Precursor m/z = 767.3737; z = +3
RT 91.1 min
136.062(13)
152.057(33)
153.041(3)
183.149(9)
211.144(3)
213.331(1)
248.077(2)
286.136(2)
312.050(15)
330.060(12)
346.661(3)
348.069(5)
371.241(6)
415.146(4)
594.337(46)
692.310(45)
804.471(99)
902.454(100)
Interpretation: DSETIEDVAVEPLPLPGS[Phospho]PVR
Confidence: toss-up
Marked peaks:
| m/z | ion |
|---|---|
| 902.454 | y8 |
| 804.471 | y8-H3PO4 |
| 594.337 | y6-H3PO4 |
| 692.310 | y6 |
| 183.149 | PL-CO internal |
| 371.241 | y3 |
| 415.146 | b4-H2O |
| 346.661 | y6++ |
| 211.144 | PL internal |

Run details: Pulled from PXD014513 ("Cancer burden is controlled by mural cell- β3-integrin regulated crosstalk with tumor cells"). This one is from Mus musculus. The protease used was trypsin. Acquired on Q Exactive Plus.